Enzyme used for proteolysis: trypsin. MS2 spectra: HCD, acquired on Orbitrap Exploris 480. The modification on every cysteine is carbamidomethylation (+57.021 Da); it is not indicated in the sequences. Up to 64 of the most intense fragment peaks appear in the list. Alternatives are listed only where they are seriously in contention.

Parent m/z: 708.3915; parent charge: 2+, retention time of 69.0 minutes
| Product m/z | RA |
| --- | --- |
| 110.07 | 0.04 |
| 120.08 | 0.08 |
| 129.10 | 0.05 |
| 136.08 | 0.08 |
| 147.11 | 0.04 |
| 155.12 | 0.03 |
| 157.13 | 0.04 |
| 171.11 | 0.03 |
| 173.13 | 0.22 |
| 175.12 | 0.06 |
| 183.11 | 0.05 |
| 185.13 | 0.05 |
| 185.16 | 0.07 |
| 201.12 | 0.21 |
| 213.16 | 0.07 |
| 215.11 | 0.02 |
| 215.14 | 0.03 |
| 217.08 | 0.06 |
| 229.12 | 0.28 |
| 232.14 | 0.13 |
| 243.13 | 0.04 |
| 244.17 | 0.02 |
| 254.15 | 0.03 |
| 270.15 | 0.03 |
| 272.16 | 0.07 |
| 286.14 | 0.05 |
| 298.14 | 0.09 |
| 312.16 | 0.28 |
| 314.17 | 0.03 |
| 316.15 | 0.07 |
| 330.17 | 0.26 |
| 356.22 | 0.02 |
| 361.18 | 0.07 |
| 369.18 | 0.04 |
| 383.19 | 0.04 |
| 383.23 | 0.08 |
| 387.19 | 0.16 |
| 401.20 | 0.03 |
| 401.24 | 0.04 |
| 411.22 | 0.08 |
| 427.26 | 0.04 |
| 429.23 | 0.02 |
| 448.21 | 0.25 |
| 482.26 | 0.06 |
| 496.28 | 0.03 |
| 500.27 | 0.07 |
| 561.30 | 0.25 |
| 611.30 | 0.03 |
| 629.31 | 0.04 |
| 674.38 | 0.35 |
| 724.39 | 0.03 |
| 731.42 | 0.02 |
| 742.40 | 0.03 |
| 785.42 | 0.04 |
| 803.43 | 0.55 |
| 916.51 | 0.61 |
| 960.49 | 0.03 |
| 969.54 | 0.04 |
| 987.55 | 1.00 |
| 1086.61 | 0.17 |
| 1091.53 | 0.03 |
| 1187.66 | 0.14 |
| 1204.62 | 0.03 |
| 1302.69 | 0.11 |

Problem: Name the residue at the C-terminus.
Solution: Arginine, written R.

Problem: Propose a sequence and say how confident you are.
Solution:
#1 IDTVALELLSEGR - almost certain, 99%

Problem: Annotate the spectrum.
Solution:
157.13 → int AL-28
171.11 → int VA
175.12 → y1
185.13 → int AL
201.12 → a2
215.11 → y2-17
215.14 → int LE-28
217.08 → int DT
229.12 → b2
232.14 → y2
243.13 → int LE
254.15 → int TVA-18
272.16 → int TVA
298.14 → int DTV-18
312.16 → b3-18
314.17 → int ALE
316.15 → int DTV
330.17 → b3
356.22 → int LEL
361.18 → y3
387.19 → int DTVA
401.24 → a4
411.22 → b4-18
427.26 → int ALEL
429.23 → b4
448.21 → y4
482.26 → b5-18
500.27 → b5
561.30 → y5
674.38 → y6
724.39 → b7-18
742.40 → b7
785.42 → y7-18
803.43 → y7
916.51 → y8
969.54 → y9-18
987.55 → y9
1086.61 → y10
1187.66 → y11
1302.69 → y12